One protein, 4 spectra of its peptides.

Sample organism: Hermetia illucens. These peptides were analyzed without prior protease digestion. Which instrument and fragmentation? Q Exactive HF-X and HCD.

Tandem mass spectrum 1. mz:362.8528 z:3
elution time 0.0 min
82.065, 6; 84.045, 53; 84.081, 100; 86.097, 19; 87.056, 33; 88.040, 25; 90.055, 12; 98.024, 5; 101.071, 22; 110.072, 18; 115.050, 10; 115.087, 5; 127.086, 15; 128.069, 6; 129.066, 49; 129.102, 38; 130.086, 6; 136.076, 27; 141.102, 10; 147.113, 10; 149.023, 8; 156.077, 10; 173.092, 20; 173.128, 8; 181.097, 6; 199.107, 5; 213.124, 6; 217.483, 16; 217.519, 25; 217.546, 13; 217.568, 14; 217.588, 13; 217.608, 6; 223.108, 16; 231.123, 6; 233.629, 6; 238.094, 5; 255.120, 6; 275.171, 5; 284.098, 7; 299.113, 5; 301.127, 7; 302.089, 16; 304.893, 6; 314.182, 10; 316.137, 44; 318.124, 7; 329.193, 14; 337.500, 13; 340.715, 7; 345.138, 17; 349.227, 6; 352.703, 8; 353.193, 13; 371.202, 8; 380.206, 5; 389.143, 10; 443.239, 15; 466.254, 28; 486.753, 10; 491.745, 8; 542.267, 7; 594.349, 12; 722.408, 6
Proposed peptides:
  NSYQKHRPG	99%
Annotated peaks:
m/z 173.09: y2
m/z 329.19: y3
m/z 466.25: y4
m/z 233.63: y4++
m/z 594.35: y5
m/z 722.41: y6
m/z 443.24: y7++
m/z 486.75: y8++
m/z 353.19: y6-NH3++
m/z 87.06: a1
m/z 84.05: Imm-Q-NH3
m/z 84.08: Imm-K-NH3
m/z 101.07: Imm-Q
m/z 110.07: Imm-H
m/z 136.08: Imm-Y

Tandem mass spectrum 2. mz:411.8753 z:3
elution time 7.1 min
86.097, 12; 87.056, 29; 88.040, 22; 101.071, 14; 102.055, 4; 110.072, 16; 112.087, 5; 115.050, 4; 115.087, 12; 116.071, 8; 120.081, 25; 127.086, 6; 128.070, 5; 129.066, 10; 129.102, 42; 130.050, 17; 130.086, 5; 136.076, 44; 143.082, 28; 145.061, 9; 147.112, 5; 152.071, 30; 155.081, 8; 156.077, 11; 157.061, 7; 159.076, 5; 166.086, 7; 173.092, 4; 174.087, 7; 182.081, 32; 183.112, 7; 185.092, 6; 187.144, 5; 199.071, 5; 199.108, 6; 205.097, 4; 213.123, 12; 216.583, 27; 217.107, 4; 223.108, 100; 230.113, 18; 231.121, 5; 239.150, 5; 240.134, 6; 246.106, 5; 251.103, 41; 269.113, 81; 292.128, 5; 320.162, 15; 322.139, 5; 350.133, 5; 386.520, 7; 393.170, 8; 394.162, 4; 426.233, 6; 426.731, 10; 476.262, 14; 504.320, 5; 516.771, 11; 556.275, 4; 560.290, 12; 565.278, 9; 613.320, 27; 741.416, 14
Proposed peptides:
  NSYQKHRPGF	99%
Annotated peaks:
m/z 166.09: y1
m/z 223.11: y2
m/z 320.16: y3
m/z 476.26: y4
m/z 613.32: y5
m/z 741.42: y6
m/z 516.77: y8++
m/z 560.29: y9++
m/z 205.10: y2-H2O
m/z 426.73: y7-NH3++
m/z 87.06: a1
m/z 174.09: a2
m/z 101.07: Imm-Q
m/z 110.07: Imm-H
m/z 112.09: Imm-R-NH3
m/z 120.08: Imm-F
m/z 136.08: Imm-Y

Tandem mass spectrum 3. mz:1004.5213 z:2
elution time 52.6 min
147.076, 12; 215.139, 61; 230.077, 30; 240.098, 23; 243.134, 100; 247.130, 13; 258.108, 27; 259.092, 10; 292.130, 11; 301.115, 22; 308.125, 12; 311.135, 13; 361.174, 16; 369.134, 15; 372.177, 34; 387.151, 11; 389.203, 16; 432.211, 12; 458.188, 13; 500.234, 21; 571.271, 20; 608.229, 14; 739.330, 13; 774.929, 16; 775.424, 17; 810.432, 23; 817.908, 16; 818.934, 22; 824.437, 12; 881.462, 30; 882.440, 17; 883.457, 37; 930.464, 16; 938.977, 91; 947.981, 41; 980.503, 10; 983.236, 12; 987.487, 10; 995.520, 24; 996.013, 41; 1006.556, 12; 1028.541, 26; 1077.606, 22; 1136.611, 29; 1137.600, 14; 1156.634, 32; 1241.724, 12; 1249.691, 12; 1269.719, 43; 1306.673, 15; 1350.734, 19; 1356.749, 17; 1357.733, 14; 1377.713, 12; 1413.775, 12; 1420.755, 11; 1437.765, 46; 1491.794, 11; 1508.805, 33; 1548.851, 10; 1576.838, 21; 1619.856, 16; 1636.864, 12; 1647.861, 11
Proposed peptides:
  LEEQASTIRKLSGYANDL	99%
Annotated peaks:
m/z 247.13: y2
m/z 361.17: y3
m/z 432.21: y4
m/z 739.33: y7
m/z 980.50: y9
m/z 1136.61: y10
m/z 1249.69: y11
m/z 1350.73: y12
m/z 1437.77: y13
m/z 1508.81: y14
m/z 1636.86: y15
m/z 818.93: y15++
m/z 883.46: y16++
m/z 947.98: y17++
m/z 243.13: b2
m/z 372.18: b3
m/z 500.23: b4
m/z 571.27: b5
m/z 1028.54: b9
m/z 1156.63: b10
m/z 1269.72: b11
m/z 1356.75: b12
m/z 1413.78: b13
m/z 1576.84: b14
m/z 1647.86: b15
m/z 824.44: b15++
m/z 881.46: b16++
m/z 938.98: b17++
m/z 1420.76: y13-NH3
m/z 1491.79: y14-NH3
m/z 1619.86: y15-NH3
m/z 810.43: y15-NH3++
m/z 930.46: b17-NH3++
m/z 215.14: a2
m/z 1241.72: a11
m/z 995.52: parent-H2O++
m/z 996.01: parent-NH3++
m/z 230.08: int(ND)
m/z 240.10: int(EQ-H2O)
m/z 258.11: int(EQ)
m/z 259.09: int(EE)
m/z 292.13: int(GYA)
m/z 301.12: int(AND)
m/z 308.13: int(SGY)
m/z 387.15: int(EEQ)
m/z 458.19: int(EEQA)

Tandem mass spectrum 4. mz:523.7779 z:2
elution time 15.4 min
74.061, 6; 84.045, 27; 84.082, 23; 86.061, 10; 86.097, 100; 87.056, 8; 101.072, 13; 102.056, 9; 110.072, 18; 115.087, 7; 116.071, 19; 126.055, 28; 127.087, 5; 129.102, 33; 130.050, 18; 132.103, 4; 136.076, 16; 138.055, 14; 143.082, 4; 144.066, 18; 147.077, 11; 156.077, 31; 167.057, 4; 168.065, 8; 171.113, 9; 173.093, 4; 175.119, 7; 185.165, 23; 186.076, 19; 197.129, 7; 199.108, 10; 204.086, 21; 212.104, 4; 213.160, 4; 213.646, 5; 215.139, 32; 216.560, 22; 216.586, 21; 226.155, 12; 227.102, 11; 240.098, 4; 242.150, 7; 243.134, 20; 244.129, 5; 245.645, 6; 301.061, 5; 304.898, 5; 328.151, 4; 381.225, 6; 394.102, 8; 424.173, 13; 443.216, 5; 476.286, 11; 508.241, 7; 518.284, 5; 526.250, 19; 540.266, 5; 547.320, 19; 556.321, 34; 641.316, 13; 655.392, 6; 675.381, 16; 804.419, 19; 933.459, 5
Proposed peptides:
  LEEQASTIR	99%
Annotated peaks:
m/z 175.12: y1
m/z 476.29: y4
m/z 547.32: y5
m/z 675.38: y6
m/z 804.42: y7
m/z 933.46: y8
m/z 243.13: b2
m/z 215.14: a2
m/z 74.06: Imm-T
m/z 84.05: Imm-E-H2O
m/z 86.10: Imm-L/I
m/z 101.07: Imm-Q
m/z 102.06: Imm-E

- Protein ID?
  Ferritin (HERILL_LOCUS8194, A0A7R8UQX7).

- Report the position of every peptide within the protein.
  NSYQKHRPG (97-105), NSYQKHRPGF (97-106), LEEQASTIR (206-214), LEEQASTIRKLSGYANDL (206-223).

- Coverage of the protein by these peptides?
  Covered: 28 of 246 residues = 11%.